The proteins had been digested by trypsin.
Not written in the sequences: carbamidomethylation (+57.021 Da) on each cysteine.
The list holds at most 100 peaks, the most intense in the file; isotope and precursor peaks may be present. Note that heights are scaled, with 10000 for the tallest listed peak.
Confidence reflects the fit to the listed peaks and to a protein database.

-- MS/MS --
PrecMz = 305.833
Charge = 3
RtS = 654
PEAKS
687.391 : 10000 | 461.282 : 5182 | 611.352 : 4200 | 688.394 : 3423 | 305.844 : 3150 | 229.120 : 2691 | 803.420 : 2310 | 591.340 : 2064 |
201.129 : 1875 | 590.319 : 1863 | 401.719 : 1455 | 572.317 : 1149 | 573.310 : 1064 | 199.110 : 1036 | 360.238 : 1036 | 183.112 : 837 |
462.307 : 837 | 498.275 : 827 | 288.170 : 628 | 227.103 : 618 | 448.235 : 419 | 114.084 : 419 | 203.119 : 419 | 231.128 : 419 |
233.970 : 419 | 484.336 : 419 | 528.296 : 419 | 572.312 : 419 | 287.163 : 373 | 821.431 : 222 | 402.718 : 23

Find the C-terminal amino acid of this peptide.
It is arginine (R).

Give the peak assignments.
360.24 y3 | 461.28 y4 | 590.32 y5 | 687.39 y6 | 229.12 b2 | 572.32 y5-H2O | 573.31 y5-NH3 | 199.11 int PE-CO | 227.10 int PE | 688.39 y6 13C

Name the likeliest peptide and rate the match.
LDPETGKR
Est. probability: 0.99
Runners-up: none

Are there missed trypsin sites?
Missed sites: 1, after K7.